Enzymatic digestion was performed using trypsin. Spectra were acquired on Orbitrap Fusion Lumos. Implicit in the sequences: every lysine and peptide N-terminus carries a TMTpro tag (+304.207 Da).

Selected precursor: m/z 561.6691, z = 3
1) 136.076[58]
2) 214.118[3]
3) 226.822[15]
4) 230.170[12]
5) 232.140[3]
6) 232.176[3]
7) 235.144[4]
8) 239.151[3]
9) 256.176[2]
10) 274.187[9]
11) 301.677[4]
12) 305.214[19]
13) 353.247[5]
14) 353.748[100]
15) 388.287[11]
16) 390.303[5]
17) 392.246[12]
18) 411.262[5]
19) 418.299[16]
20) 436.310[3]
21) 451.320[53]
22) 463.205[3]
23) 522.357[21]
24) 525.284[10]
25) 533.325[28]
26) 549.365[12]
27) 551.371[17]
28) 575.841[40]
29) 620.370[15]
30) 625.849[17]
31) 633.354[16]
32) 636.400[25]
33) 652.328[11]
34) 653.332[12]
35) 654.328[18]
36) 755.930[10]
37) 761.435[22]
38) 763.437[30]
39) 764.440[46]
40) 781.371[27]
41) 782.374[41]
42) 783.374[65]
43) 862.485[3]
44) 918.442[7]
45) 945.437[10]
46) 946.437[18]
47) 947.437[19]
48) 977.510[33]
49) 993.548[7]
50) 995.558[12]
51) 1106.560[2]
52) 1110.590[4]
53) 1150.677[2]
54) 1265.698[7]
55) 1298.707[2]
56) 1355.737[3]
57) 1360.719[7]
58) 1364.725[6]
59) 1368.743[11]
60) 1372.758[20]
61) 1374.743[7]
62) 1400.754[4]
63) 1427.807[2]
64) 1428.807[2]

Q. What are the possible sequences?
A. LN[Deamidated]SLEDVRK
Estimated probability: 0.98

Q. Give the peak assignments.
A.
m/z 353.75: y3++
m/z 451.32: y1
m/z 575.84: y7++
m/z 977.51: b6
m/z 533.33: b2
m/z 305.21: intact tag
m/z 418.30: b1
m/z 633.35: y8++
m/z 1265.70: y8
m/z 390.30: a1
m/z 411.26: y4++
m/z 862.49: b5
m/z 1150.68: y7

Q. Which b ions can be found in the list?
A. b1, b2, b5 and b6.